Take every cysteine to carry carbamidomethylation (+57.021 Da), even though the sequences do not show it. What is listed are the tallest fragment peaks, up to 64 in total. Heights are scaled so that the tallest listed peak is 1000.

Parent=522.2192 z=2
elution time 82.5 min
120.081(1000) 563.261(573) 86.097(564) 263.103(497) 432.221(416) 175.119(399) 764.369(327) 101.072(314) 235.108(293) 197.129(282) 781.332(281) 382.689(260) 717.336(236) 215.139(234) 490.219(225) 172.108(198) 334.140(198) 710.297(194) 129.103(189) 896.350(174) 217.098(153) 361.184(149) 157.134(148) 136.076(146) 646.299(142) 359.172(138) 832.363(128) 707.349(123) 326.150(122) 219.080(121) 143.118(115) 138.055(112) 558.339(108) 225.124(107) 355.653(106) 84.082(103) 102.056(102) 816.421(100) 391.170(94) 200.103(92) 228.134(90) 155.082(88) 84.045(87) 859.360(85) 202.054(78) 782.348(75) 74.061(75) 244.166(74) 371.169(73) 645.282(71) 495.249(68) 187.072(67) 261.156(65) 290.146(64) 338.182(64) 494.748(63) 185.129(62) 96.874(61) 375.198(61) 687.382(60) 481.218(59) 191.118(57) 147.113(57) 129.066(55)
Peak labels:
175.119  y1
290.146  y2
361.184  y3
432.221  y4
563.261  y5
710.297  y6
355.653  y6++
781.332  y7
391.170  y7++
263.103  b2
334.140  b3
646.299  y6-CH4SO
717.336  y7-CH4SO
359.172  y7-CH4SO++
832.363  y8-CH4SO
235.108  a2
490.219  precursor-CH4SO++
187.072  internal DA
219.080  internal AM[Oxidation]
120.081  immonium F
Best candidate: FDAM[Oxidation]MAADR
Reliability: 98%
Formula: C42H66N12O15S2
Calculated mass: 1042.4212 Da
Precursor neutral mass: 1042.424 Da

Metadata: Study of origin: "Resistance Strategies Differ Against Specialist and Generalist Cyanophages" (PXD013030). Sample details: organism: Synechococcus; treatment: cyanophage infection. The proteins underwent trypsin digestion. Data were collected with HCD fragmentation on Q Exactive.